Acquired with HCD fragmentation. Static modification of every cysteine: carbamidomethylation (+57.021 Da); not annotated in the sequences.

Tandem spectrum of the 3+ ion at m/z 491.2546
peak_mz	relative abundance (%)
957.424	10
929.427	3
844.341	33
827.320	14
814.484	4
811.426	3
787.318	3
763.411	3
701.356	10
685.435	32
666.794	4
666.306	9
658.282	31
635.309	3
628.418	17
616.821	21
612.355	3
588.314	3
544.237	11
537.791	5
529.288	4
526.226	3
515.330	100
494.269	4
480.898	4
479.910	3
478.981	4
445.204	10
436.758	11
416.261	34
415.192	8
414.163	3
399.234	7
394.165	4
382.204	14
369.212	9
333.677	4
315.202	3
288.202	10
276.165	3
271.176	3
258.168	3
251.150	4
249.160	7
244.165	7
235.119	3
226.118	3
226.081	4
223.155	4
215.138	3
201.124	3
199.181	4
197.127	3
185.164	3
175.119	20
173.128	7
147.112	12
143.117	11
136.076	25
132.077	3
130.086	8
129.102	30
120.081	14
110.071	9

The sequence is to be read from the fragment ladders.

Converting the precursor at m/z 491.2546 (3+) to neutral mass gives 1470.742 Da.

y ions: C-terminus first, starting mass water plus a proton (19.018):
y1 175.119: +156.101 = R
y2 288.202: +113.083 = L/I
y3 416.261: +128.059 = Q
y4 515.330: +99.069 = V
y5 628.418: +113.088 = L/I
y6 685.435: +57.017 = G
y7 814.484: +129.049 = E
MH+ - last y ion: 657.27 = residues left unassigned

The b-ion series, read from the N-terminus, with a start of 1.007 (one proton):
b 415.192: +414.185 = residues left unassigned
b 544.237: +129.045 = E
b 658.282: +114.045 = N
b 787.318: +129.036 = E
b 844.341: +57.023 = G
b 957.424: +113.083 = L/I

Combined: {414.185}ENEGLVQLR. These steps give only the mass of each gap. Leu and Ile weigh the same, so both are written L.

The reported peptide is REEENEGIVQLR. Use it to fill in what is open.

414.185 Da is REE, whose residues add up to 414.186.
Peptide mass: 1470.743 Da (calculated).

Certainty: 0.99
Assignments:
mz,ion
175.119,y1
258.168,y4++
271.176,y2-NH3
288.202,y2
394.165,b6++
399.234,y3-NH3
414.163,b7-NH3++
415.192,b3
416.261,y3
515.330,y4
526.226,b4-H2O
529.288,y9++
544.237,b4
628.418,y5
658.282,b5
685.435,y6
787.318,b6
814.484,y7
827.320,b7-NH3
844.341,b7
929.427,a8
957.424,b8